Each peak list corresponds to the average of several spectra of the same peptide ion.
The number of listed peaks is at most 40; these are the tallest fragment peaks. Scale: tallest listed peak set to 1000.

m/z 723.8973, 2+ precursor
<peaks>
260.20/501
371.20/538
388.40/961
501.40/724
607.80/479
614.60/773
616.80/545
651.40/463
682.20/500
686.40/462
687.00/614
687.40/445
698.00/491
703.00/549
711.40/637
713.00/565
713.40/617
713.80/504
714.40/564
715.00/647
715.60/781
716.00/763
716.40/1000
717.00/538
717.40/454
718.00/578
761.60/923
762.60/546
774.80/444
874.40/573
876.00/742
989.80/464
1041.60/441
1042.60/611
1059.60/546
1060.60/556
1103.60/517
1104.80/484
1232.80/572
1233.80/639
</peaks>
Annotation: 260.20 -> y2+; 388.40 -> y3+; 501.40 -> y4+; 614.60 -> y5+; 761.60 -> y6+; 874.40 -> y7+; 989.80 -> y8+; 1103.60 -> y9+; 1232.80 -> y10+; 686.40 -> b6+; 1059.60 -> b9+; 715.00 -> prec-H2O++; 762.60 -> y6+ 13C
Putative IDs:
#1 TLENDIM(+15.99)LLQLK [0.99]
Modified residues: oxidation on M7
Stretches of unproven order: T1-L2, L11-K12

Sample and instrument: Species: Danio rerio. The experiment used CID for fragmentation. Fragment m/z values are accurate only to about 0.5.